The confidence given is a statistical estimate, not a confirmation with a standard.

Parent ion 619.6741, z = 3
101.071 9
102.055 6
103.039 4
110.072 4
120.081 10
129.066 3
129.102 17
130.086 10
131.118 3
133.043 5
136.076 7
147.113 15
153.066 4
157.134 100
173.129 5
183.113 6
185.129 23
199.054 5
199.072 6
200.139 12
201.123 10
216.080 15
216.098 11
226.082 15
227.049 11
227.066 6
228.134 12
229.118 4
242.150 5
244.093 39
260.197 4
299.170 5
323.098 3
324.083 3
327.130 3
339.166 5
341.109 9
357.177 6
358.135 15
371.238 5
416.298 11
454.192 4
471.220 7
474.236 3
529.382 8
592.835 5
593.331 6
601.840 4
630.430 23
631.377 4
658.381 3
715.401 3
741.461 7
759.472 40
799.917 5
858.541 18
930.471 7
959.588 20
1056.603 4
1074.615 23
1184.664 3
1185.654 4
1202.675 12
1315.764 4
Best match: ALNENLQDTVETIRIK
Estimated confidence: almost certain
Other candidates: none found
Chemical formula: C79H137N23O28
Precursor error: +0.1 ppm
Share of listed intensity explained: 81%
Backbone bonds with an ion: 14 of 15
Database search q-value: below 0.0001
Species: Mus musculus
Order not shown by the fragments: A1-L2
Peak labels:
101.071 9 imm(Q)
102.055 6 imm(E)
103.039 4 ?
110.072 4 ?
120.081 10 ?
129.066 3 ?
129.102 17 y1-H2O+
130.086 10 y1-NH3+
131.118 3 ?
133.043 5 ?
136.076 7 ?
147.113 15 y1+
153.066 4 ?
157.134 100 a2+
173.129 5 int TV-CO
183.113 6 int TV-H2O
185.129 23 b2+
199.054 5 ?
199.072 6 ?
200.139 12 y3-NH3++
201.123 10 int TV
216.080 15 ?
216.098 11 int NE-CO
226.082 15 int NE-H2O
227.049 11 ?
227.066 6 ?
228.134 12 int LN
229.118 4 int VE
242.150 5 int LQ
244.093 39 int NE
260.197 4 y2+
299.170 5 b3+
323.098 3 ?
324.083 3 ?
327.130 3 ?
339.166 5 int LNE-H2O
341.109 9 ?
357.177 6 int LNE
358.135 15 int NEN
371.238 5 y6-H2O++
416.298 11 y3+
454.192 4 ?
471.220 7 int LNEN
474.236 3 ?
529.382 8 y4+
592.835 5 y10-H2O++
593.331 6 y10-NH3++
601.840 4 y10++
630.430 23 y5+
631.377 4 ?
658.381 3 y11++
715.401 3 y12++
741.461 7 y6-H2O+
759.472 40 y6+
799.917 5 ?
858.541 18 y7+
930.471 7 ?
959.588 20 y8+
1056.603 4 y9-H2O+
1074.615 23 y9+
1184.664 3 y10-H2O+
1185.654 4 y10-NH3+
1202.675 12 y10+
1315.764 4 y11+

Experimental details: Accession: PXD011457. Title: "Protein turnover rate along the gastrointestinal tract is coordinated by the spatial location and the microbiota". Sample source (organism): Mus musculus. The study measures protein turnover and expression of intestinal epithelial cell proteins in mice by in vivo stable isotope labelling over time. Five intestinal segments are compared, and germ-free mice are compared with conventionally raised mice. Experimental condition: fraction: SAX fraction pH 11. The proteins were cleaved with trypsin. Ions fragmented via HCD.